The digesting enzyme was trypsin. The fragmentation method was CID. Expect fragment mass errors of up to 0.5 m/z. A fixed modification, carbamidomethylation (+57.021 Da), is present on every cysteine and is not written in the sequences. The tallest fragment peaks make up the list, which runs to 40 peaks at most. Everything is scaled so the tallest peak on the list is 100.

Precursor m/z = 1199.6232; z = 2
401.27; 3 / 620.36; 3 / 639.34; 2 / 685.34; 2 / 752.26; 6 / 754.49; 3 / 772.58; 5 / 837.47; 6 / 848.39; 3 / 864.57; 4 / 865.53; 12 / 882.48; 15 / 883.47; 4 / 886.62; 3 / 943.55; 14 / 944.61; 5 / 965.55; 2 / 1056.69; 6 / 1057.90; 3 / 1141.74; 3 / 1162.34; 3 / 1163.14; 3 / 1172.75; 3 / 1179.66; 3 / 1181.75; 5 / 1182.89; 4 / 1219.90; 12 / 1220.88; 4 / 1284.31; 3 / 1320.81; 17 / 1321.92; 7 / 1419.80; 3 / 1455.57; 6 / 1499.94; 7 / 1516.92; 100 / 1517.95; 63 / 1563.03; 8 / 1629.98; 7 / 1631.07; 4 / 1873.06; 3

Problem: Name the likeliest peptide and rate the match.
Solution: YAYQNEIPVTYLGNGSNIIIR
Estimated probability: 99%

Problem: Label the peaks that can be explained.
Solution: 401.27 y3; 752.26 b6-NH3; 754.49 y7-H2O; 772.58 y7; 864.57 b7-H2O; 865.53 b7-NH3; 882.48 b7; 883.47 b7 13C; 886.62 y8; 943.55 y9; 944.61 y9 13C; 1056.69 y10; 1179.66 b10; 1219.90 y11; 1220.88 y11 13C; 1320.81 y12; 1321.92 y12 13C; 1419.80 y13; 1499.94 y14-NH3; 1516.92 y14; 1517.95 y14 13C; 1629.98 y15; 1631.07 y15 13C; 1873.06 y17